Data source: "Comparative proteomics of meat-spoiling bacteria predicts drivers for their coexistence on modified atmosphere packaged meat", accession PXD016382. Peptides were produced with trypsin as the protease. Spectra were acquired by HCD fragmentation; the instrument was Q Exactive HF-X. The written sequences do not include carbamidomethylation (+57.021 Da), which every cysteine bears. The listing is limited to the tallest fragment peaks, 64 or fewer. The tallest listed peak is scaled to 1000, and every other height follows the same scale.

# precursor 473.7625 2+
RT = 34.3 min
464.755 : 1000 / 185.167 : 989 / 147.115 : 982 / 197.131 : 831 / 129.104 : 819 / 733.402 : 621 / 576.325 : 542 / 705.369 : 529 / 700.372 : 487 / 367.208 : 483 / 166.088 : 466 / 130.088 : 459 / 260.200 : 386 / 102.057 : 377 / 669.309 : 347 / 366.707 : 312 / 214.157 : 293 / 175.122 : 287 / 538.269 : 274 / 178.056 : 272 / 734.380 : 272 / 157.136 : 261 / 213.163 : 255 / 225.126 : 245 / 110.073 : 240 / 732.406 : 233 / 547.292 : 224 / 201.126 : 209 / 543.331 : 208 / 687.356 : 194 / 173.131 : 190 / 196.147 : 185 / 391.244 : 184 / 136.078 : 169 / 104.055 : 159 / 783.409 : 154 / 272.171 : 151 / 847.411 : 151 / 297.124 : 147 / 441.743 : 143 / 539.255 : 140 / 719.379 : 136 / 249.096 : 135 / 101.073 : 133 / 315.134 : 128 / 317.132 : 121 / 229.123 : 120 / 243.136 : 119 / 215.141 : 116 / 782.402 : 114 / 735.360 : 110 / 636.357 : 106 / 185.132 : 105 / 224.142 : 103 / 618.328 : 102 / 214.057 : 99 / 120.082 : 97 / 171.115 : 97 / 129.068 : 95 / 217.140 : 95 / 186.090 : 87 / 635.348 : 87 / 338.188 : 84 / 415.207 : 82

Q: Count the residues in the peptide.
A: A total of 8 residues.

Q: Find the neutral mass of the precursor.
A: The value is 945.510 Da, the product of (m/z − 1.00728) and 2.

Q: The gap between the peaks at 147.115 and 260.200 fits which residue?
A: Observed difference: 113.085. Matching residue: leucine or isoleucine (L/I). Residue mass: 113.084.

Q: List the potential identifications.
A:
- QLEGQMIK | 0.99

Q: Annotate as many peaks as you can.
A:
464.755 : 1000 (precursor-H2O(2+)) / 185.167 : 989 (none) / 147.115 : 982 (y1) / 197.131 : 831 (none) / 129.104 : 819 (y1-H2O) / 733.402 : 621 (none) / 576.325 : 542 (y5) / 705.369 : 529 (y6) / 700.372 : 487 (none) / 367.208 : 483 (none) / 166.088 : 466 (none) / 130.088 : 459 (y1-NH3) / 260.200 : 386 (y2) / 102.057 : 377 (imm E) / 669.309 : 347 (b6-H2O) / 366.707 : 312 (none) / 214.157 : 293 (a2) / 175.122 : 287 (none) / 538.269 : 274 (b5-H2O) / 178.056 : 272 (none) / 734.380 : 272 (none) / 157.136 : 261 (none) / 213.163 : 255 (none) / 225.126 : 245 (b2-NH3) / 110.073 : 240 (none) / 732.406 : 233 (none) / 547.292 : 224 (none) / 201.126 : 209 (none) / 543.331 : 208 (none) / 687.356 : 194 (y6-H2O) / 173.131 : 190 (none) / 196.147 : 185 (none) / 391.244 : 184 (y3) / 136.078 : 169 (none) / 104.055 : 159 (imm M) / 783.409 : 154 (none) / 272.171 : 151 (none) / 847.411 : 151 (none) / 297.124 : 147 (int. EGQ-H2O) / 441.743 : 143 (none) / 539.255 : 140 (b5-NH3) / 719.379 : 136 (none) / 249.096 : 135 (none) / 101.073 : 133 (a1) / 315.134 : 128 (int. EGQ) / 317.132 : 121 (int. GQM) / 229.123 : 120 (none) / 243.136 : 119 (none) / 215.141 : 116 (none) / 782.402 : 114 (b7-H2O) / 735.360 : 110 (none) / 636.357 : 106 (none) / 185.132 : 105 (none) / 224.142 : 103 (b2-H2O) / 618.328 : 102 (none) / 214.057 : 99 (none) / 120.082 : 97 (none) / 171.115 : 97 (none) / 129.068 : 95 (none) / 217.140 : 95 (none) / 186.090 : 87 (none) / 635.348 : 87 (none) / 338.188 : 84 (none) / 415.207 : 82 (none)

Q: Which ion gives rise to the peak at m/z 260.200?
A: It is y2 at m/z 260.200: the last 2 residues (IK), charge 1+.

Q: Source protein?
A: Protein translocase subunit SecY (secY, A0AAW8RD64, Carnobacterium divergens), residues 415 to 422; the same sequence is also encoded elsewhere (other genes: 1).

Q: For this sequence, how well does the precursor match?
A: Theory gives m/z 473.7550; the error is then +15.9 ppm.

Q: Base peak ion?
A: The ion observed at m/z 464.755 is precursor-H2O(2+). It represents the whole peptide after loss of water.